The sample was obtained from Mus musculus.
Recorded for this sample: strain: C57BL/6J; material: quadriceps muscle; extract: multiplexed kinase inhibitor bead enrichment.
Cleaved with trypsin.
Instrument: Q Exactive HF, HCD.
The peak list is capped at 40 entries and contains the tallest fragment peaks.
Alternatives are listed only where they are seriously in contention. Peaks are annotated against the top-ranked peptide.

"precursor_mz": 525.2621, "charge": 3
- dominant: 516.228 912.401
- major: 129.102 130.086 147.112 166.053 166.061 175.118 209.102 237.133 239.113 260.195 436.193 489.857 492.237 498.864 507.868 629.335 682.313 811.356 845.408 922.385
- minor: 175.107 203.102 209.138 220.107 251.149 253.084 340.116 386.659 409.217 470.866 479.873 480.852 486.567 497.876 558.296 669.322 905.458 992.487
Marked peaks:
y1: 147.112
y2: 260.195
y8: 905.458
y9: 992.487
y13 3+: 492.237
b2: 237.133
b6: 669.322
b8 2+: 436.193
y1-H2O: 129.102
y1-NH3: 130.086
a2: 209.138
Likeliest peptide: VHAHHSSDVQSELK
Reliability: 90%
Mods: none
Formula: C66H104N22O23
Calculated mass: 1572.7645 Da
Share of listed intensity explained: 28%
Bonds covered: 7 of 13
Taxon: Mus musculus
Neutral mass: 1572.764 Da
Termini: one end was not made by the enzyme